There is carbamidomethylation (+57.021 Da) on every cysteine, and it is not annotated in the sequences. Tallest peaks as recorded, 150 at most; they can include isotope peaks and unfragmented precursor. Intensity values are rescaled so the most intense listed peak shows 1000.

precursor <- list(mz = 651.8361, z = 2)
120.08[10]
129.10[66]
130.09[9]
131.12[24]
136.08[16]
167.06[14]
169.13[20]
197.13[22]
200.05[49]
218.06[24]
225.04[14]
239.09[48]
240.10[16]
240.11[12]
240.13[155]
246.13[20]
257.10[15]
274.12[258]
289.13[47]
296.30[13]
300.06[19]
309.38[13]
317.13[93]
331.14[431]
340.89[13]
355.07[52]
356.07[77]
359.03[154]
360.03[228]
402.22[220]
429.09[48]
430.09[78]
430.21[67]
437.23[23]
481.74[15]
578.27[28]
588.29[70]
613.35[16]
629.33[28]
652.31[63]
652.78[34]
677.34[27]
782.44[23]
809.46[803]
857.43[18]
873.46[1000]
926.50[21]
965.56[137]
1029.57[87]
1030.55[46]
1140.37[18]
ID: ICGVPVVAM(+15.99)QGR
Match confidence: 0.90
Modifications: oxidation on M9
Molecular formula: C54H95N17O16S2
Calculated monoisotopic mass: 1301.6584 Da
Share of listed intensity explained: 66%
Cleavages seen: 5 of 11
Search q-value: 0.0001
Protein's organism: Trichoplusia ni
Observed mass: 1301.658 Da
Residues the ladder does not order: I1-C2, P5-V6, A8-R12
Assignments:
int. VP-CO	169.13
int. VP	197.13
int. CG	218.06
a(2)+	246.13
b(2)+	274.12
int. CGV	317.13
b(3)+	331.14
a(4)+	402.22
b(4)+	430.21
y(8)++	437.23
y(5)+	578.27
y(6)+	677.34
y(8)-CH4SO+	809.46
y(8)+	873.46
y(10)-CH4SO+	965.56

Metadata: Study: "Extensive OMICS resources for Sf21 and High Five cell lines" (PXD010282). Organisms in this study: Spodoptera frugiperda and Trichoplusia ni. The sample: strain: High Five; material: cells; extract: tryptic peptides, high pH reversed-phase prefractionated; method: MaxQuant Andromeda peak list, HCD FTMS. enzyme=trypsin. Processing: isotope clusters collapsed and converted to charge 1; other peaks left as measured.